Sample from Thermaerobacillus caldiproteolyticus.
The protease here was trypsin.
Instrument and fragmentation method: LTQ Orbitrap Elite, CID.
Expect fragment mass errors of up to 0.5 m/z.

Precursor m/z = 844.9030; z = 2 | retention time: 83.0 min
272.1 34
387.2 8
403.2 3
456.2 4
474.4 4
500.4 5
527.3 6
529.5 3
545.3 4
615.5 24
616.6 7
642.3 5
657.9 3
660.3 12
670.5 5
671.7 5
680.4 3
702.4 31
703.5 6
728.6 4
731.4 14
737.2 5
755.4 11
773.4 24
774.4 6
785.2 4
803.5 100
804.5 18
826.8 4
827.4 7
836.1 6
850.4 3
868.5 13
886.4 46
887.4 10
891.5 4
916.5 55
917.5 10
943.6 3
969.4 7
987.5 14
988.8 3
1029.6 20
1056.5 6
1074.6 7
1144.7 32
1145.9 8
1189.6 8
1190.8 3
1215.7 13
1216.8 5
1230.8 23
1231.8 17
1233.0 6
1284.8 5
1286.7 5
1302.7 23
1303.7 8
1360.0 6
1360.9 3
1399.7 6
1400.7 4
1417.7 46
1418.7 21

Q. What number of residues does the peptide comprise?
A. Its length is 16 residues.

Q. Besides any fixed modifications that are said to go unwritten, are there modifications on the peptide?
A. No, there is none to report.

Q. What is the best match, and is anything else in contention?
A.
  TDADAADLITSDIDPR	99%

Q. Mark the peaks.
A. 272.1 -> y2, 387.2 -> y3, 403.2 -> b4, 456.2 -> b5-H2O, 474.4 -> b5, 500.4 -> y4, 527.3 -> b6-H2O, 545.3 -> b6, 615.5 -> y5, 616.6 -> y5 M+1, 642.3 -> b7-H2O, 660.3 -> b7, 702.4 -> y6, 703.5 -> y6 M+1, 755.4 -> b8-H2O, 773.4 -> b8, 774.4 -> b8 M+1, 803.5 -> y7, 804.5 -> y7 M+1, 836.1 -> parent-H2O²⁺, 868.5 -> b9-H2O, 886.4 -> b9, 887.4 -> b9 M+1, 916.5 -> y8, 917.5 -> y8 M+1, 969.4 -> b10-H2O, 987.5 -> b10, 1029.6 -> y9, 1056.5 -> b11-H2O, 1074.6 -> b11, 1144.7 -> y10, 1189.6 -> b12, 1190.8 -> b12 M+1, 1215.7 -> y11, 1216.8 -> y11 M+1, 1286.7 -> y12, 1302.7 -> b13, 1303.7 -> b13 M+1, 1399.7 -> b14-H2O, 1400.7 -> b14-H2O M+1, 1417.7 -> b14, 1418.7 -> b14 M+1

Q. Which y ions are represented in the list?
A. y2, y3, y4, y5, y6, y7, y8, y9, y10, y11 and y12.

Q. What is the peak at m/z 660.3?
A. The peak at m/z 660.3 is b7: the first 7 residues (TDADAAD), charge 1+.

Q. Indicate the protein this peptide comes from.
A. Isocitrate lyase (HNR31_001611, A0A7W0BYS1), residues 225 to 240.

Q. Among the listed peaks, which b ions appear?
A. b4, b5, b6, b7, b8, b9, b10, b11, b12, b13 and b14.